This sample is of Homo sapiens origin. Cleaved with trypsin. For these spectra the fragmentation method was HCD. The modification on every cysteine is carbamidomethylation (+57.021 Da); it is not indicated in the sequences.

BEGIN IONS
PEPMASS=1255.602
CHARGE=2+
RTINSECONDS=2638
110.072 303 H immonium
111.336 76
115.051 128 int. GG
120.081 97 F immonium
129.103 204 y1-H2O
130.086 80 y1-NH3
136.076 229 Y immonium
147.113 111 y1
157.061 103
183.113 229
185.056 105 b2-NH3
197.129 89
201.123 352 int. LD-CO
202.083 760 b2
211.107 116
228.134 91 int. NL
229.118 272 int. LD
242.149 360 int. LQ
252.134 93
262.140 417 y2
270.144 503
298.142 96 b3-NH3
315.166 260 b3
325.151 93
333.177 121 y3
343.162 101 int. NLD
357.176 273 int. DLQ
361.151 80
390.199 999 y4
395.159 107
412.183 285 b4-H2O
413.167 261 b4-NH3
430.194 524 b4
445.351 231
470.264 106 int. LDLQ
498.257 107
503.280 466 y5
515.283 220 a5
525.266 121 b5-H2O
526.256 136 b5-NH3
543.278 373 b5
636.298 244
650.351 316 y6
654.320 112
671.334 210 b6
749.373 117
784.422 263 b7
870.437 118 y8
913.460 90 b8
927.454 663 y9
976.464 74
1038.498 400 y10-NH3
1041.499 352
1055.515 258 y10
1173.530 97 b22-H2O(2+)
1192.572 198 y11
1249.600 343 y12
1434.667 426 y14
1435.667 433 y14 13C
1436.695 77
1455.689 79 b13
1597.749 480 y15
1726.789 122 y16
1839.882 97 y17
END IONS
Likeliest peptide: SNLDLQLEYGQGHQGGYFLGAN(deam)K (99%)
Calculated monoisotopic mass: 2509.1874 Da | Explained intensity: 82% | Protein: Mitogen-activated protein kinase kinase kinase kinase 3 (MAP4K3, Q8IVH8) | Organism: Homo sapiens | Precursor neutral mass: 2509.189 Da